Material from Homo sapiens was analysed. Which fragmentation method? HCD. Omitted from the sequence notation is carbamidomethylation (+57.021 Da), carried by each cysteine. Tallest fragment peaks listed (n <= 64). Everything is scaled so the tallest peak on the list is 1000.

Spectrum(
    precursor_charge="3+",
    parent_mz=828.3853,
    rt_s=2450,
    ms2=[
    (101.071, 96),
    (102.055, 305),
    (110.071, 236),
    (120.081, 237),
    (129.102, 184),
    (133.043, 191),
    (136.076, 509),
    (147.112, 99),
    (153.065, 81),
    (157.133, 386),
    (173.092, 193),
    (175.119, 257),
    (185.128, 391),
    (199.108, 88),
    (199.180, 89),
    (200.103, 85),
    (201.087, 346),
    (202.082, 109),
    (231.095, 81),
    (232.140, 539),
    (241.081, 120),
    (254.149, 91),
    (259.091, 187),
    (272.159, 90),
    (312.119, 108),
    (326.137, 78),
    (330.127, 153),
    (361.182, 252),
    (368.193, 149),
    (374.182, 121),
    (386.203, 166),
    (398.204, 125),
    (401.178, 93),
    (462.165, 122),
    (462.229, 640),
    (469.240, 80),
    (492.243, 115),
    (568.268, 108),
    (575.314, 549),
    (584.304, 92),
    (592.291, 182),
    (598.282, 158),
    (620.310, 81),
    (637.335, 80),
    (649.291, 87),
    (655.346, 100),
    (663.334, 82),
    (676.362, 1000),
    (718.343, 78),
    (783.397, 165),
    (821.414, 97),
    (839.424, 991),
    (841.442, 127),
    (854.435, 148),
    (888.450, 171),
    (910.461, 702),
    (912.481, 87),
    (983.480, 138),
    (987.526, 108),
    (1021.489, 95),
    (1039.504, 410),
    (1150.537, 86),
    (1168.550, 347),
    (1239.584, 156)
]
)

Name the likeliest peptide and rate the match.
#1 ALSNPTAQAECTAEEAYTLTEGR (99%)

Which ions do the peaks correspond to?
676.362 is y6; 839.424 is y7; 910.461 is y8; 462.229 is y4; 575.314 is y5; 232.140 is y2; 136.076 is imm. Y; 1039.504 is y9; 185.128 is b2; 157.133 is a2; 1168.550 is y10; 201.087 is AE internal; 102.055 is imm. E; 175.119 is y1; 361.182 is y3; 173.092 is TA internal; 133.043 is imm. C(cam); 259.091 is EE internal; 386.203 is b4; 783.397 is b8; 598.282 is PTAQAE internal; 1239.584 is y11; 330.127 is AEE internal; 368.193 is b4-H2O; 854.435 is b9; 983.480 is b10; 398.204 is PTAQ internal; 462.165 is AECT internal; 241.081 is EE-H2O internal; 202.082 is SN internal; 312.119 is AEE-H2O internal; 655.346 is b7; 821.414 is y7-H2O; 101.071 is imm. Q; 1021.489 is y9-H2O; 584.304 is b6; 254.149 is b3-H2O; 272.159 is b3; 199.108 is PT internal; 1150.537 is y10-H2O; 200.103 is AQ internal; 231.095 is TE internal; 637.335 is b7-H2O; 469.240 is PTAQA internal

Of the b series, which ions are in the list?
b2, b3, b4, b6, b7, b8, b9 and b10.

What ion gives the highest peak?
The ion at m/z 676.362 is y6, corresponding to the last 6 residues (TLTEGR), charge 1+.

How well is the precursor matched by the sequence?
The computed m/z is 828.3833; the error is therefore +2.4 ppm.

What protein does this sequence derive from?
NAD-dependent malic enzyme, mitochondrial (ME2, P23368), residues 418 to 440.